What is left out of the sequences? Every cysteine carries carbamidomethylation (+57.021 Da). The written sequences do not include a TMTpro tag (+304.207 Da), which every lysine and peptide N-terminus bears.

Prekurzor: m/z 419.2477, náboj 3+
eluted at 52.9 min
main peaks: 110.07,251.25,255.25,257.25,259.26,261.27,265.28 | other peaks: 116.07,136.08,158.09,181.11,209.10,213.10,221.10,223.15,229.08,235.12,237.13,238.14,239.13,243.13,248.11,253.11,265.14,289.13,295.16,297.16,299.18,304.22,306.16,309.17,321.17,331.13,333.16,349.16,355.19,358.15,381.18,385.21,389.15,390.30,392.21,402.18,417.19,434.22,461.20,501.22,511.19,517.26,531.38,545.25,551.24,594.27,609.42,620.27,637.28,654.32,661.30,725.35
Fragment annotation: 110.07: imm(H), 158.09: y1-NH3, 289.13: y2-NH3, 306.16: y2, 349.16: int HT[Dehydrated]Q, 390.30: a1, 417.19: y3-NH3, 434.22: y3, 517.26: y4, 531.38: b2, 637.28: y5-NH3, 654.32: y5, 725.35: y6
Sequence: IIAHT[Dehydrated]QMR [0.40]
Observed mass: 1254.721 Da

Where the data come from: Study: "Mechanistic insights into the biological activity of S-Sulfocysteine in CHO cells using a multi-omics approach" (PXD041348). The biological material was derived from Cricetulus griseus. Recorded for this sample: run type: fraction series; strain: CHO-K1 GS; material: cells; extract: tryptic peptides, high pH reversed-phase fraction; fraction: fraction 4. Proteolysis was carried out with trypsin. Note that the instrument was timsTOF Pro.